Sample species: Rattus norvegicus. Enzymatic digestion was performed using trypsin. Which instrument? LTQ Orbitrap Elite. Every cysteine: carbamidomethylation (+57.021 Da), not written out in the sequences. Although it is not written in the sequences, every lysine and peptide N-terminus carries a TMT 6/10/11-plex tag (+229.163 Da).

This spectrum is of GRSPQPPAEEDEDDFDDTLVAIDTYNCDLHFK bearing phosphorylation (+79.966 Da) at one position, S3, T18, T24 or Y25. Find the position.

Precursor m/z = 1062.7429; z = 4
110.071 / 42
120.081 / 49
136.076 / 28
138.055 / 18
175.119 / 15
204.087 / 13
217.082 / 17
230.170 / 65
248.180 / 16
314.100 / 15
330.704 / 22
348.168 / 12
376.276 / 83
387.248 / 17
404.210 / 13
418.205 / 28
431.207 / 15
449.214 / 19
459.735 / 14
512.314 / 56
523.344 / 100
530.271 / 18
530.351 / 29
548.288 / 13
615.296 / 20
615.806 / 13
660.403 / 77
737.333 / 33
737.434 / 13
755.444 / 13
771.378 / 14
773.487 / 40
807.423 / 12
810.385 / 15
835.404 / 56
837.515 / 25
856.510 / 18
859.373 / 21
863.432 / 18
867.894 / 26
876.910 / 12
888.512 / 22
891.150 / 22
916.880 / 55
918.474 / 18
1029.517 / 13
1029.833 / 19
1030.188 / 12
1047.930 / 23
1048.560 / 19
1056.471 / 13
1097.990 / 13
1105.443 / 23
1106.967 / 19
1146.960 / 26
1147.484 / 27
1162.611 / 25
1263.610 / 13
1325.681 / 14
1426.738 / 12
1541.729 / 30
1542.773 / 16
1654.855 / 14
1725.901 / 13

Looking at b11++ at 737.333, b5 at 835.404 and b14++ at 916.880, the match is with S3, not with T18. S3 fits b11++ at 737.333, b5 at 835.404 and b14++ at 916.880; the alternative, T24, fails to. With the modification on S3 there is a fit to b11++ at 737.333, b5 at 835.404 and b14++ at 916.880; with it on Y25 there is not. Localized to S3: GRS[+79.9663]PQPPAEEDEDDFDDTLVAIDTYNCDLHFK.

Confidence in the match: 90%
Ion assignments:
ion	m/z
y1	376.276
y2	523.344
y3	660.403
y3++	330.704
y4	773.487
y4++	387.248
y5	888.512
y10	1541.729
y12++	863.432
b5	835.404
b5++	418.205
b7	1029.517
b9++	615.296
b11++	737.333
b13++	859.373
b14++	916.880
b16++	1047.930
b17++	1105.443
b3-H3PO4	512.314
b5-H3PO4	737.434
b13-H3PO4++	810.385
b14-H3PO4++	867.894
b18-H3PO4++	1106.967
b18-H2O++	1146.960
DT internal	217.082
imm H	110.071
imm F	120.081
imm Y	136.076
cleaved tag	230.170